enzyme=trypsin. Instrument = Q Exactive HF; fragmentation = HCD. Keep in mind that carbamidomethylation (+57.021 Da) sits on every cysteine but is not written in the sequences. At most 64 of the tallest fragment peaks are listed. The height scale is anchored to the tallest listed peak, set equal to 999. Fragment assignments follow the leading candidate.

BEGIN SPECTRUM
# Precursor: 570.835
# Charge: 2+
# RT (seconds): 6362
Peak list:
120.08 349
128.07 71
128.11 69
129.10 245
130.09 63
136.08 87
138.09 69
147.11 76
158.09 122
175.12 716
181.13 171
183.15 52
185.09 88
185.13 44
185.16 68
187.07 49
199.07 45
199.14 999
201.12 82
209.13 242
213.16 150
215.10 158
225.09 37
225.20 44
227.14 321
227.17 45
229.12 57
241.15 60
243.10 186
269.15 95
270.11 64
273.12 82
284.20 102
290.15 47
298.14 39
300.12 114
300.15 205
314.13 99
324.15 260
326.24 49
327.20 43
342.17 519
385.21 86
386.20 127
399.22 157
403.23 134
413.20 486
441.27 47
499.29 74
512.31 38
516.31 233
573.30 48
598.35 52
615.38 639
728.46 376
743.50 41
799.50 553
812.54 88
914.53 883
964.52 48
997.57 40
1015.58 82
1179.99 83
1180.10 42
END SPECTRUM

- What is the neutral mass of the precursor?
  1139.655 Da. Working: subtract the proton mass 1.00728 from the m/z, then multiply by 2.

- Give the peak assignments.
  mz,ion
175.12,y1 +R
290.15,y2 +D
403.23,y3 +L
516.31,y4 +L
615.38,y5 +V
728.46,y6 +I
799.50,y7 +A
914.53,y8 +D
1015.58,y9 +T
227.14,b2 +(+26)-VT
342.17,b3 +D
413.20,b4 +A
158.09,y1-NH3
273.12,y2-NH3
386.20,y3-NH3
499.29,y4-NH3
598.35,y5-NH3
997.57,y9-H2O
209.13,b2-H2O
324.15,b3-H2O
199.14,a2
385.21,a4
185.13,internal-AI
185.16,internal-IV-CO
187.07,internal-DA
201.12,internal-LD-CO
213.16,internal-IV
227.17,internal-LL
229.12,internal-LD
284.20,internal-AIV
300.15,internal-DAI
326.24,internal-IVL
399.22,internal-DAIV
441.27,internal-VLLD

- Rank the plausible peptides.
  (+26)-VTDAIVLLDR
ID confidence: 90%

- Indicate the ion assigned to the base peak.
  The identity of the m/z 199.14 peak is a2: the first 2 residues (VT), charge 1+, minus CO.

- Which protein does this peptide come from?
  Uridine 5'-monophosphate synthase (UMPS, P11172), residues 146 to 155.